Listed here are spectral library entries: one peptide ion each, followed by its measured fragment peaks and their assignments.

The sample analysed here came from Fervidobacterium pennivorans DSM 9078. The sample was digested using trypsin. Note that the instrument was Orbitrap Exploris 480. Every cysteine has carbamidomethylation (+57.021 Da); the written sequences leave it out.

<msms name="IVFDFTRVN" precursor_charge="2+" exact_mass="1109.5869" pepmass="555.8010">
<masses>120.081 128.107 129.102 130.086 133.060 136.075 143.118 147.113 157.133 169.133 171.149 175.119 183.149 185.092 185.132 185.165 197.129 199.144 201.123 207.112 211.144 213.086 213.159 215.103 223.108 226.536 226.568 235.107 242.150 263.103 310.212 314.171 326.172 359.241 399.247 439.250 488.284 489.279 490.268 515.283 587.351 594.342 619.320 636.344 656.361 667.323 700.434 718.372 734.353 751.370 766.391 797.487 831.450 863.468 876.494 881.410 895.490 898.440 912.513 968.516 997.513 1011.584 1012.574 1115.582</masses>
<heights>308 40 148 35 29 116 46 44 70 60 776 109 119 59 78 633 64 308 32 157 82 62 229 30 50 126 131 65 71 54 34 107 77 73 224 30 185 99 46 39 346 30 63 206 47 36 203 50 38 185 38 1000 39 45 49 162 29 549 636 40 77 52 42 29</heights>
<annotation>"immonium F" "" "" "" "y1" "" "" "" "" "" "" "" "" "" "" "a2" "" "" "" "" "" "" "b2" "y2-NH3" "" "" "" "" "" "" "" "" "" "" "" "" "" "y4" "" "" "" "" "y5-NH3" "y5" "" "" "" "" "y6-NH3" "y6" "" "" "" "" "" "y7-NH3" "" "y7" "" "" "y8" "" "" ""</annotation>
</msms>
Posterior probability: 99%